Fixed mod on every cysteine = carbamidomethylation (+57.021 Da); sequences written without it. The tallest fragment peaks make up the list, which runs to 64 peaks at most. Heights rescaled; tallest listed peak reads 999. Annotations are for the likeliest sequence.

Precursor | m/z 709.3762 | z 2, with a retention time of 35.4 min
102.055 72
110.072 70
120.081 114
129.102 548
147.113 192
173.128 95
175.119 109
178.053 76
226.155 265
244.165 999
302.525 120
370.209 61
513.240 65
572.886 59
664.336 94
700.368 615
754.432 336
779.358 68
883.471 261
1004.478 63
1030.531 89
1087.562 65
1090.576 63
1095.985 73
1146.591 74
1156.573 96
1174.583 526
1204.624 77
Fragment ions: 102.055 [imm(E)] | 120.081 [imm(F)] | 129.102 [y1-H2O] | 147.113 [y1] | 226.155 [y2-H2O] | 244.165 [y2] | 370.209 [y4-H2O] | 664.336 [y6] | 700.368 [p-H2O^2] | 754.432 [b7] | 779.358 [y7] | 883.471 [b8] | 1030.531 [b9] | 1087.562 [b10] | 1090.576 [y10] | 1146.591 [a11] | 1156.573 [b11-H2O] | 1174.583 [b11] | 1204.624 [y11]
Likeliest peptide: GRNVVLDEFGSPK, 99%
Modified residues: none; Chemical formula: C62H100N18O20; Monoisotopic mass: 1416.7361 Da; Error: +1.2 ppm; Intensity explained: 86%; Bond coverage: 9 of 12; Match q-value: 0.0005; Observed mass: 1416.738 Da

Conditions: Digested with trypsin. The instrument was Q Exactive HF.